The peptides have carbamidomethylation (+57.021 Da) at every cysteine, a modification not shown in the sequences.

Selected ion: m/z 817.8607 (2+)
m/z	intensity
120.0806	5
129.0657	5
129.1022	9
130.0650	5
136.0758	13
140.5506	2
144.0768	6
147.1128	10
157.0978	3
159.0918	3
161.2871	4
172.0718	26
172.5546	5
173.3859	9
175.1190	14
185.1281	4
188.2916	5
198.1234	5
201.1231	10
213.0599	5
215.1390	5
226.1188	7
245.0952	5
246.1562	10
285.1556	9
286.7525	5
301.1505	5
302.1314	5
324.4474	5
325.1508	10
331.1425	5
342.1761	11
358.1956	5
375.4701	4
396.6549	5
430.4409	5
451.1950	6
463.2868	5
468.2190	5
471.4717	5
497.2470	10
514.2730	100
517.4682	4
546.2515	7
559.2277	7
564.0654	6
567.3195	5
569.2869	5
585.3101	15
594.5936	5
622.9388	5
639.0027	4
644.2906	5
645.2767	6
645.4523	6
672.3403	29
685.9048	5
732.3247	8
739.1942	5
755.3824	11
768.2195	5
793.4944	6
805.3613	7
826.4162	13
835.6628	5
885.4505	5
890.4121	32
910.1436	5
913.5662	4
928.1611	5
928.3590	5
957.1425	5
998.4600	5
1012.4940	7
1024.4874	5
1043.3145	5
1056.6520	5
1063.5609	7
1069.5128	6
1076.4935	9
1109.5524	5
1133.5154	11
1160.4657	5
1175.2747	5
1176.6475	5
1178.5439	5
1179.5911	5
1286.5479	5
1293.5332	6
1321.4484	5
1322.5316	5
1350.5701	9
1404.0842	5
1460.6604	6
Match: [+43.0058]-QLGCGWAM[+15.9949]SAPGNAR - fairly high, 90%
PTMs: carbamylation on the N-terminus and oxidation on M8; Formula: C66H103N23O22S2; Precursor mass error: -1.3 ppm; Intensity explained: 50%; Bond coverage: 11 of 14; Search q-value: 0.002; Measured neutral mass: 1633.707 Da
Fragment annotation:
514.2730: y5+
890.4121: y9+
672.3403: y7+
172.0718: b1+
585.3101: y6+
175.1190: y1+
826.4162: y9-CH4SO+
755.3824: y8-CH4SO+
342.1761: b3+
1133.5154: y11+
325.1508: b3-NH3+
246.1562: y2+
497.2470: y5-NH3+
1350.5701: y13+
1076.4935: y10+
285.1556: b2+
732.3247: y14++
226.1188: APG internal
1012.4940: y10-CH4SO+
559.2277: b5+
1069.5128: y11-CH4SO+
144.0768: a1+
331.1425: LGC internal
159.0918: Imm-W

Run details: The peptides result from digestion with trypsin. Spectra were recorded on Orbitrap Fusion using HCD fragmentation.